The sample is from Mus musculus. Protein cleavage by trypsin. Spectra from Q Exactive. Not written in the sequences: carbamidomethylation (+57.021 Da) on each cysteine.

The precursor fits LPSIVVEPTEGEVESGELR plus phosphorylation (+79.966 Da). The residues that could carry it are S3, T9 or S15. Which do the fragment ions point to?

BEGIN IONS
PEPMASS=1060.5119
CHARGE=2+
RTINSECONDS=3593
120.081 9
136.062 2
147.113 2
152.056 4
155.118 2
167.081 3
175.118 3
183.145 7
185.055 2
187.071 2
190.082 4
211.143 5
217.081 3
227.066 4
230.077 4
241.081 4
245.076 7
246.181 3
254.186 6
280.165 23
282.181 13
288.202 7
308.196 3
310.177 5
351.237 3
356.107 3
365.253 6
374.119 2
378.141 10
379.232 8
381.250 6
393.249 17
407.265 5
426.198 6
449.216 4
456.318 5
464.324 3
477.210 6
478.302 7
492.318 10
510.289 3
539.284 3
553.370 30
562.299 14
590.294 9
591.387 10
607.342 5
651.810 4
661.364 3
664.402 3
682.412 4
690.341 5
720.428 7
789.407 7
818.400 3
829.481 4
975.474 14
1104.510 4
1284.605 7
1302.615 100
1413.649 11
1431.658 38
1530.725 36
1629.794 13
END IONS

Agreement with y12 at 1302.615, y13 at 1431.658 and y14 at 1530.725 is found for S3 but not for T9. With the modification on S3 there is a fit to y12 at 1302.615, y13 at 1431.658 and y14 at 1530.725; with it on S15 there is not. S3 is the modified position, so the peptide reads LPS[Phospho]IVVEPTEGEVESGELR.

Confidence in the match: 99%
Fragment assignments: {"y1": 175.118, "internal EG": 187.071, "b2": 211.143, "internal ES": 217.081, "b3-H3PO4": 280.165, "y2": 288.202, "b3": 378.141, "b4-H3PO4": 393.249, "internal PS[Phospho]IV": 477.210, "b5-H3PO4": 492.318, "a5": 562.299, "b5": 590.294, "b6-H3PO4": 591.387, "y12^2": 651.810, "y6": 690.341, "b7-H3PO4": 720.428, "y7": 789.407, "b7": 818.400, "y9": 975.474, "y10": 1104.510, "y12-H2O": 1284.605, "y12": 1302.615, "y13-H2O": 1413.649, "y13": 1431.658, "y14": 1530.725, "y15": 1629.794}